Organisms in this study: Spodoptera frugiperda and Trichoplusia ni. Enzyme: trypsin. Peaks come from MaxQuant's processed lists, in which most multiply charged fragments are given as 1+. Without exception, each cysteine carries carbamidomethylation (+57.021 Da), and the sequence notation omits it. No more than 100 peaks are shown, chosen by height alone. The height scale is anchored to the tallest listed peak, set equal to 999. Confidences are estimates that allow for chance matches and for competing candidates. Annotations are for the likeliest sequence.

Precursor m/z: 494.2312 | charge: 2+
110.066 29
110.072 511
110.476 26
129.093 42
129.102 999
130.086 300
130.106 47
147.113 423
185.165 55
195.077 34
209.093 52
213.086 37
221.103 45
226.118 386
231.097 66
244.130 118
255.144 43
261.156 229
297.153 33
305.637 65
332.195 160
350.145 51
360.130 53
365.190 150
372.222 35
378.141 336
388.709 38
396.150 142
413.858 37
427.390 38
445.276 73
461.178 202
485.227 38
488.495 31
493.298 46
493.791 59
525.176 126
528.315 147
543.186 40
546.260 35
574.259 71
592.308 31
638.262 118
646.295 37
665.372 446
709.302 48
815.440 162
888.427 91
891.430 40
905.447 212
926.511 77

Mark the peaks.
110.072 is immonium H; 129.102 is y_1-18; 130.086 is y_1-17; 130.106 is y_1-18+i; 147.113 is y_1; 231.097 is a_2; 244.130 is y_2-17; 261.156 is y_2; 332.195 is y_3; 365.190 is y_6^2; 378.141 is b_3-18; 396.150 is b_3; 445.276 is y_4; 485.227 is p-18^2; 525.176 is b_4-18; 528.315 is y_5-64; 543.186 is b_4; 592.308 is y_5; 638.262 is b_5-18; 665.372 is y_6-64; 709.302 is b_6-18

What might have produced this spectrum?
EEHM[+15.9949]LANK, confident

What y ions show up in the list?
y1, y2, y3, y4, y5 and y6.